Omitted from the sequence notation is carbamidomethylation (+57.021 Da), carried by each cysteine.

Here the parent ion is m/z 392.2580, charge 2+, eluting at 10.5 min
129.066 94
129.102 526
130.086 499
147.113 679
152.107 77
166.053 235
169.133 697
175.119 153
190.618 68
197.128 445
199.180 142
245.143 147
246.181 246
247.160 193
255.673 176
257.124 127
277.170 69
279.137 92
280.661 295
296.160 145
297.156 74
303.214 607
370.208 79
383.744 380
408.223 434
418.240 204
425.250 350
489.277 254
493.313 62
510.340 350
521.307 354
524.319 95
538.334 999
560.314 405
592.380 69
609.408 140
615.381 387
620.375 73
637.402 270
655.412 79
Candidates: {"KPSKPVK": "35%"}
Neutral mass: 782.501 Da
Identified fragments:
129.066 94 unknown
129.102 526 y1-H2O
130.086 499 y1-NH3
147.113 679 y1
152.107 77 unknown
166.053 235 unknown
169.133 697 unknown
175.119 153 unknown
190.618 68 unknown
197.128 445 unknown
199.180 142 unknown
245.143 147 unknown
246.181 246 y2
247.160 193 unknown
255.673 176 unknown
257.124 127 unknown
277.170 69 unknown
279.137 92 unknown
280.661 295 unknown
296.160 145 b3-NH3
297.156 74 unknown
303.214 607 unknown
370.208 79 unknown
383.744 380 prec-NH3 2+
408.223 434 unknown
418.240 204 unknown
425.250 350 unknown
489.277 254 unknown
493.313 62 unknown
510.340 350 a5
521.307 354 b5-NH3
524.319 95 unknown
538.334 999 b5
560.314 405 unknown
592.380 69 unknown
609.408 140 a6
615.381 387 unknown
620.375 73 b6-NH3
637.402 270 b6
655.412 79 y6

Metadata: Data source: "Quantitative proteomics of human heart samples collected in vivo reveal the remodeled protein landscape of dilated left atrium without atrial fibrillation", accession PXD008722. Organism: Homo sapiens. Experimental condition: material: right atrium biopsy; clinical group: mitral valve regurgitation; fraction: 9. Cleavage enzyme: trypsin. Which instrument and fragmentation? Q Exactive and HCD.